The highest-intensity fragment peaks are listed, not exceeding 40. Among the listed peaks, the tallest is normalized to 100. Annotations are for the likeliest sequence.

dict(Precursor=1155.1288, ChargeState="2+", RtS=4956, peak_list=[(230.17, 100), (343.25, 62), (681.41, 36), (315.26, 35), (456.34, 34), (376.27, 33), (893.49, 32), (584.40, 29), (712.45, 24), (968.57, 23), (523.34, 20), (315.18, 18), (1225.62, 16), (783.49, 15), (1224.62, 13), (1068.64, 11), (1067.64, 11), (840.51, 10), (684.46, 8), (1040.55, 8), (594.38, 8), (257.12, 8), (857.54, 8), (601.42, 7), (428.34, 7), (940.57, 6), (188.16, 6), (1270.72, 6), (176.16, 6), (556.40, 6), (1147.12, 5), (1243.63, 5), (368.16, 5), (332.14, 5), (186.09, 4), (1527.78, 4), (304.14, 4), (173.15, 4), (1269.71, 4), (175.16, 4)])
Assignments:
186.09	internal GQ
230.17	cleaved tag
257.12	internal QQ
315.26	a1
343.25	b1
376.27	y1
428.34	a2
456.34	b2
556.40	a3
584.40	b3
684.46	a4
712.45	b4
783.49	b5
840.51	b6
940.57	a7
968.57	b7
1067.64	b8
1068.64	b8 iso1
1224.62	y8-H2O
1225.62	y8-H2O iso1
Possible sequences:
- [+229.1629]-IIQQAGQVWFPDSAYK[+229.1629] (confident, 99%)
Chemical formula: C103[13C]8H167N23[15N]2O28
Calculated monoisotopic mass: 2308.2621 Da
Precursor mass error: -8.3 ppm
Bonds covered: 9 of 15
Source protein: Acetyl-CoA carboxylase 2 (Acacb, E9Q4Z2)
Residues: 2111-2126
Species: Mus musculus
Measured neutral mass: 2308.243 Da
Stretches of unproven order: W9-Y15

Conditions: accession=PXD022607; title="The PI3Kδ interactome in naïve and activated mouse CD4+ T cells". Source organism: Mus musculus. Sample details: material: CD4+ T cell blasts; extract: streptavidin affinity purification; mixed: p110δ-AviTag vs control pull-down, unstimulated vs TCR-stimulated. The enzyme used for digestion was trypsin. Fragmentation: HCD; instrument: Q Exactive Plus.